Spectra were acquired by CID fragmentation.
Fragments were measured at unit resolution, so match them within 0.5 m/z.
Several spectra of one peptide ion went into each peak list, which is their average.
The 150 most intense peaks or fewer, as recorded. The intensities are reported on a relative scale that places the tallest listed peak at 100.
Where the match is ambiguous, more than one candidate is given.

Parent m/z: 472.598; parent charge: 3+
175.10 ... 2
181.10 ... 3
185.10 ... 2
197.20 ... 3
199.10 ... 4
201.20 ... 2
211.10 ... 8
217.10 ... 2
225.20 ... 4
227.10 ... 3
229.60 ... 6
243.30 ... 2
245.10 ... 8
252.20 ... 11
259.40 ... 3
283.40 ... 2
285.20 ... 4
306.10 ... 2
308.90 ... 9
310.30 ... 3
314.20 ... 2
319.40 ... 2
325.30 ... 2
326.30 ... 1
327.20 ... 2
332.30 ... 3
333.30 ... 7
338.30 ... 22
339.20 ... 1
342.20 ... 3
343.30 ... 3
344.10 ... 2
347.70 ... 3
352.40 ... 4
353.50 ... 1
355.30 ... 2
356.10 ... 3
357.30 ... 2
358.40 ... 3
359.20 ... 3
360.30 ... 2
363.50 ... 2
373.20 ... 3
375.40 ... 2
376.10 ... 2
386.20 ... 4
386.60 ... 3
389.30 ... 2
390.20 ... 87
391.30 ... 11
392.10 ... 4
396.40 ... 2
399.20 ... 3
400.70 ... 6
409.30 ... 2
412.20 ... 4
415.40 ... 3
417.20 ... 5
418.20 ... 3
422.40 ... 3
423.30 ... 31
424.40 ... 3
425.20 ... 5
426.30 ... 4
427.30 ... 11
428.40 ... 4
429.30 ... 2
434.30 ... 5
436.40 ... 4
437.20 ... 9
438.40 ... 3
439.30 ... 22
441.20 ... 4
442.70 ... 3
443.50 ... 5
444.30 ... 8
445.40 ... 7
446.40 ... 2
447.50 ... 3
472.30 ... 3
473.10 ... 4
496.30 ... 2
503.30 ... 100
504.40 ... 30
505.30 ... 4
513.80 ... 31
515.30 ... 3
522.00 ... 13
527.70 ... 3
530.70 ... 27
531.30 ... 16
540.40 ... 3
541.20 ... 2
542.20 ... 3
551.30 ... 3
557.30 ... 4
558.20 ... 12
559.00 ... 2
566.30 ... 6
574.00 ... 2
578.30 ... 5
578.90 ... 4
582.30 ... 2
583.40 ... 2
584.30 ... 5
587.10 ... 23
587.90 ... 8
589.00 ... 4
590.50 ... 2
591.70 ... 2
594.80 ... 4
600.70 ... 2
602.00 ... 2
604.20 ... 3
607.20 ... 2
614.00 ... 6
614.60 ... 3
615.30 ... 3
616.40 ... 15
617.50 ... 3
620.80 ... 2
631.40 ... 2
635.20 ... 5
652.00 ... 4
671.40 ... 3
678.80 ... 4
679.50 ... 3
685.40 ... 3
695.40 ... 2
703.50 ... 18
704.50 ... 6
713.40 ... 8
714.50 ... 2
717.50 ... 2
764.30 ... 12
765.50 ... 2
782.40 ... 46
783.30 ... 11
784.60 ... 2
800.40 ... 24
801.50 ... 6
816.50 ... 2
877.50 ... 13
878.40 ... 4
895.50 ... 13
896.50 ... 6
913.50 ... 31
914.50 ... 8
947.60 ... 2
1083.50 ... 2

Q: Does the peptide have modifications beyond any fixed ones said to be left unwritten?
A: No modification to report.

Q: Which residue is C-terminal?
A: Lysine (K).

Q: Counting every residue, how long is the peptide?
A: 12 residues.

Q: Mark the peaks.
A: 390.20 y3 +GWK, 503.30 y4 +I, 252.20 y4++, 616.40 y5 +L, 308.90 y5++, 703.50 y6 +S, 530.70 y9++ +IDE, 584.30 b5, 713.40 b6 +E, 800.40 b7 +S, 913.50 b8 +L, 513.80 b9++ +I, 522.00 y9-H2O++, 338.30 b3-H2O, 566.30 b5-H2O, 782.40 b7-H2O, 895.50 b8-H2O, 391.30 y3 M+1, 504.40 y4 M+1, 617.50 y5 M+1, 704.50 y6 M+1, 714.50 b6 M+1, 783.30 b7-H2O M+1, 801.50 b7 M+1, 896.50 b8-H2O M+1, 914.50 b8 M+1

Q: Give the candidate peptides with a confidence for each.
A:
1. ELLIDESLIGWK (prob. 99%)

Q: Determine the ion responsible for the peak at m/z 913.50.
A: The signal at m/z 913.50 corresponds to b8, namely the first 8 residues (ELLIDESL), charge 1+.

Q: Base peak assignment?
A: Peak at m/z 503.30, assigned y4: the last 4 residues (IGWK), charge 1+.

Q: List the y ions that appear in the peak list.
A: y3, y4, y5, y6 and y9.

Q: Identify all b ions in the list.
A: b5, b6, b7, b8 and b9.